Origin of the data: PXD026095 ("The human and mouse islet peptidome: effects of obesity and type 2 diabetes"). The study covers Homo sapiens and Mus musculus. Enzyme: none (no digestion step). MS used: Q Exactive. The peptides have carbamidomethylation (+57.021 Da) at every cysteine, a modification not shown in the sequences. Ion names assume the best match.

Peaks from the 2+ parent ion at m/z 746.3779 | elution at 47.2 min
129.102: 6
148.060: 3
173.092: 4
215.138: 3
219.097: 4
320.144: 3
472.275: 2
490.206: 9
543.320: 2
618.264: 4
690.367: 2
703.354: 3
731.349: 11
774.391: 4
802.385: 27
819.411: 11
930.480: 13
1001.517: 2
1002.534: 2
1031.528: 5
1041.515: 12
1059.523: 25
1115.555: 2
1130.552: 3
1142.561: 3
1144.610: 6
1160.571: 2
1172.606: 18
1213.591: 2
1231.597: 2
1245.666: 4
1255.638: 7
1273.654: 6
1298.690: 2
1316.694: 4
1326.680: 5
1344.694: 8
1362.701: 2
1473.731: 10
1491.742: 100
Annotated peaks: 148.060 (y1), 173.092 (int. TA), 215.138 (int. LT), 219.097 (y2), 320.144 (y3), 472.275 (int. KELT), 490.206 (b4), 618.264 (b5), 690.367 (y6), 703.354 (a6), 731.349 (b6), 774.391 (a7), 802.385 (b7), 930.480 (b8), 1031.528 (a9), 1041.515 (b9-H2O), 1059.523 (b9), 1144.610 (a10), 1172.606 (b10), 1245.666 (a11), 1255.638 (b11-H2O), 1273.654 (b11), 1316.694 (a12), 1326.680 (b12-H2O), 1344.694 (b12), 1491.742 (p)
Peptide: SRMDQLAKELTAE
Reliability: secure, 99%
PTMs: none; Formula: C61H106N18O23S; Calculated mass: 1490.7399 Da; Error: +0.9 ppm; Explained intensity: 86%; Bonds covered: 9 of 12; Protein's organism: Mus musculus; Measured neutral mass: 1490.741 Da; Residues the ladder does not order: S1-D4